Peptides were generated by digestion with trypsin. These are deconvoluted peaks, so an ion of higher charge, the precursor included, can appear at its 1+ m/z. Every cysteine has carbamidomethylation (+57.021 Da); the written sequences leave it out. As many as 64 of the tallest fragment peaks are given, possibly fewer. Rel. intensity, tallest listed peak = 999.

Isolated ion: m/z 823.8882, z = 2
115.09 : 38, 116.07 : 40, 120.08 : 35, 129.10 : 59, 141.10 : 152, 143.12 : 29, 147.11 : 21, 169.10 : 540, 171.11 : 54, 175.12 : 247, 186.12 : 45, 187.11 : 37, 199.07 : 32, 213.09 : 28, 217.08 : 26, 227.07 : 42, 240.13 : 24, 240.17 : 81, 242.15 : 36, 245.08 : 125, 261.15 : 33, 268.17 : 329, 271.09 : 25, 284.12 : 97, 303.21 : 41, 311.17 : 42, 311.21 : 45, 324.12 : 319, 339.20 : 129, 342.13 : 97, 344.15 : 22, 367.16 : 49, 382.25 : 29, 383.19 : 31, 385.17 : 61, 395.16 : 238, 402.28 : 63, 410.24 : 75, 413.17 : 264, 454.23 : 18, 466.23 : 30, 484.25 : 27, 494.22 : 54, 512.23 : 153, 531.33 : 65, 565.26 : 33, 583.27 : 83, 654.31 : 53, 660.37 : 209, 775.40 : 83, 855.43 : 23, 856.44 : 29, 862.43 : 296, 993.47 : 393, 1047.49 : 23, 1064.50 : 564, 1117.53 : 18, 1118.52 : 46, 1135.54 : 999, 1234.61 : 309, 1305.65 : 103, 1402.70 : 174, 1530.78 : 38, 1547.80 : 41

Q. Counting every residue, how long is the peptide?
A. It has 15 residues.

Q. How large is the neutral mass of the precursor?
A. Neutral mass: 1645.762 Da; formula: (m/z − 1.00728) × 2.

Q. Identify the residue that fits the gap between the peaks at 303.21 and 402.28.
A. The gap is 99.07, which matches valine (V), residue mass 99.07.

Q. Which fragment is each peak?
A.
mz,ion
175.12,y1
303.21,y2
402.28,y3
531.33,y4
660.37,y5
775.40,y6
862.43,y7
993.47,y8
1064.50,y9
1135.54,y10
1234.61,y11
1305.65,y12
1402.70,y13
245.08,b2
342.13,b3
413.17,b4
512.23,b5
583.27,b6
654.31,b7
1047.49,y9-NH3
1117.53,y10-H2O
1118.52,y10-NH3
227.07,b2-H2O
324.12,b3-H2O
395.16,b4-H2O
494.22,b5-H2O
565.26,b6-H2O
217.08,a2
385.17,a4
141.10,PA-CO internal
143.12,AV-CO internal
169.10,PA internal
171.11,AV internal
213.09,DP internal
242.15,AVA internal
268.17,PAV internal
284.12,DPA internal
339.20,PAVA internal
383.19,DPAV internal
410.24,PAVAA internal

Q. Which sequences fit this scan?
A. EDPAVAAMSDEEVKR (99%)

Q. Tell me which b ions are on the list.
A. b2, b3, b4, b5, b6 and b7.

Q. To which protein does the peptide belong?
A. RNA helicase (LOC118281703, A0A9R0DKA0, Spodoptera frugiperda), residues 218 to 232 (other genes whose proteins hold it: 1).